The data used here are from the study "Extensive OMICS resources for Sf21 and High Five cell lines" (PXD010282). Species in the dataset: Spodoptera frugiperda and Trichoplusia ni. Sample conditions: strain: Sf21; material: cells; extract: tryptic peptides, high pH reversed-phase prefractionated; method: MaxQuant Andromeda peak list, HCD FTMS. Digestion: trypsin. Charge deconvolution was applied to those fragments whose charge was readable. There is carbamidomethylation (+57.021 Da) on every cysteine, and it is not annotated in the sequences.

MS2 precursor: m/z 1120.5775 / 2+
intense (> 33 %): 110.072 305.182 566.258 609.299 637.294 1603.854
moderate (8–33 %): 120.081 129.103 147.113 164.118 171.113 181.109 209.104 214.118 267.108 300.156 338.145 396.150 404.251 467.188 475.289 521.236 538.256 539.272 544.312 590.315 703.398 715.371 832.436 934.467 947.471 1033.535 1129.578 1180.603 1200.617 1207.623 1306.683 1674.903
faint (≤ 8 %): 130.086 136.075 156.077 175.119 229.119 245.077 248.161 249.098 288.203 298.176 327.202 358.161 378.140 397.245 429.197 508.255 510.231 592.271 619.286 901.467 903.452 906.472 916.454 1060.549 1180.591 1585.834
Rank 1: VAEEHAPSIVFIDEIDAVGTK
Match confidence: 99%
Competing matches: none
Mods: none
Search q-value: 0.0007
Explained peaks: 110.072: H immonium | 120.081: F immonium | 129.103: y1-H2O | 130.086: y1-NH3 | 147.113: y1 | 171.113: b2 | 181.109: internal-HA-CO | 209.104: internal-HA | 229.119: internal-ID | 245.077: internal-DE | 248.161: y2 | 249.098: internal-EH-H2O | 267.108: internal-EH | 298.176: internal-PSI | 300.156: b3 | 305.182: y3 | 338.145: internal-EHA | 358.161: internal-IDE | 378.140: internal-EEH-H2O | 396.150: internal-EEH | 397.245: internal-PSIV | 404.251: y4 | 429.197: b4 | 467.188: internal-AEEH | 475.289: y5 | 544.312: internal-PSIVF | 566.258: b5 | 590.315: y6 | 609.299: a6 | 619.286: b6-H2O | 637.294: b6 | 703.398: y7 | 832.436: y8 | 906.472: y17++ | 916.454: b9-H2O | 934.467: b9 | 947.471: y9 | 1033.535: b10 | 1060.549: y10 | 1180.603: b11 | 1207.623: y11 | 1306.683: y12 | 1585.834: y15-H2O | 1603.854: y15 | 1674.903: y16